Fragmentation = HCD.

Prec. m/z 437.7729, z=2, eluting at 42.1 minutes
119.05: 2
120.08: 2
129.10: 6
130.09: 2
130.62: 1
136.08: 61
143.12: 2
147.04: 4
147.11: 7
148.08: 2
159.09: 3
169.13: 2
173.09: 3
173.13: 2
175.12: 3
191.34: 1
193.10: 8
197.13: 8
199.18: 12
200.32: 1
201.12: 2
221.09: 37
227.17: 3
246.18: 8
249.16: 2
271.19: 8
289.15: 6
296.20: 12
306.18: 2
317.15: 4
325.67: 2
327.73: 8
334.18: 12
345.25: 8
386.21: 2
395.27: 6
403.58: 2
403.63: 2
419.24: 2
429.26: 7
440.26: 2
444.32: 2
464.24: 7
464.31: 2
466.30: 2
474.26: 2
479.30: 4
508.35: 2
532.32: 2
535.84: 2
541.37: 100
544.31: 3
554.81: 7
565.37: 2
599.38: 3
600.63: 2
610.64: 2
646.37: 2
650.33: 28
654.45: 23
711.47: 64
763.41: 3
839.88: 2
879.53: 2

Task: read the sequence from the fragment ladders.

The precursor, m/z 437.7729 with charge state 2+, has neutral mass 873.531 Da.

The y ladder begins at 19.018 (water plus a proton) and is read from the C-terminus:
y1 147.11: +128.09 = K
y2 246.18: +99.07 = V
y3 345.25: +99.07 = V
y4 444.32: +99.07 = V
y5 541.37: +97.05 = P
y6 654.45: +113.08 = L/I
y7 711.47: +57.02 = G
Last y ion to MH+: 163.07 = Y

b ladder as read from the N-terminus, with a proton (1.007) as the base:
b2 221.09: +220.08 = tentatively G + Y, order unknown
b3 334.18: +113.09 = L/I

This spectrum was matched to YGLPVVVK, which has a computed mass of 873.532 Da. Telling L from I takes more than these masses.

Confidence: 0.99
Identified fragments:
m/z 129.10: y1-H2O
m/z 130.09: y1-NH3
m/z 136.08: imm Y
m/z 147.11: y1
m/z 169.13: PV-CO internal
m/z 193.10: a2
m/z 197.13: PV internal
m/z 221.09: b2
m/z 246.18: y2
m/z 271.19: y5²⁺
m/z 296.20: PVV internal
m/z 306.18: a3
m/z 327.73: y6²⁺
m/z 334.18: b3
m/z 345.25: y3
m/z 395.27: PVVV internal
m/z 429.26: parent-NH3²⁺
m/z 444.32: y4
m/z 541.37: y5
m/z 654.45: y6
m/z 711.47: y7